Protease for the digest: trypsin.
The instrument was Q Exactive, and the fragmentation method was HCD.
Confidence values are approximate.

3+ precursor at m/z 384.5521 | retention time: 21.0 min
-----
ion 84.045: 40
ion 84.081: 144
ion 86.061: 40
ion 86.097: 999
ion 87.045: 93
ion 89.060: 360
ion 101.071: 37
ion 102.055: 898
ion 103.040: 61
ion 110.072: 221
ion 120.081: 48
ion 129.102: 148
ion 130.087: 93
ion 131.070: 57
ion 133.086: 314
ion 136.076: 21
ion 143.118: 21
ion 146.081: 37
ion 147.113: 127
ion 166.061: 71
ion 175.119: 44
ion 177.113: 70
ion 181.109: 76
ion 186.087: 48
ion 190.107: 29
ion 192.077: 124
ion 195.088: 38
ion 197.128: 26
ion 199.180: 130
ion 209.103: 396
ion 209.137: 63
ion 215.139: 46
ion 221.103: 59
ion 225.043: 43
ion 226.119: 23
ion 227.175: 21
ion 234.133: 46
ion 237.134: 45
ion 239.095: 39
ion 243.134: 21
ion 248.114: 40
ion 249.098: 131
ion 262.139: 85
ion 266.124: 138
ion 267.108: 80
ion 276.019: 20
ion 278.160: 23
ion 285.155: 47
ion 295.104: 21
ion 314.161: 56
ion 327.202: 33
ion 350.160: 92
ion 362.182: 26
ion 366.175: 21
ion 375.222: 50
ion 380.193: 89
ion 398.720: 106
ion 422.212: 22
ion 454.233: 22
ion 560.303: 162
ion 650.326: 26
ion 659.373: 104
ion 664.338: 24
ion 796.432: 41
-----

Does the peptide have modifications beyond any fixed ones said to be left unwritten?
No modifications to list.

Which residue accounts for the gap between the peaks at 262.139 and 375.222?
A residue mass of 113.084, that of leucine or isoleucine (L/I), matches the observed gap of 113.083.

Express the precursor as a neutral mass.
First m/z − 1.00728, then × 3: 1150.634 Da.

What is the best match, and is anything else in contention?
#1 LLEHVGQLDK	high

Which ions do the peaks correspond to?
86.097 (imm. L/I), 102.055 (imm. E), 110.072 (imm. H), 560.303 (y5), 129.102 (y1-H2O), 84.081 (imm. K-NH3), 199.180 (a2), 147.113 (y1), 398.720 (y7++), 659.373 (y6), 130.087 (y1-NH3), 380.193 (internal LEH), 262.139 (y2), 375.222 (y3), 285.155 (internal VGQ), 796.432 (y7), 84.045 (imm. E-H2O), 101.071 (imm. Q), 362.182 (internal LEH-H2O), 422.212 (internal HVGQ), 454.233 (y8-H2O++), 227.175 (b2), 366.175 (internal EHV)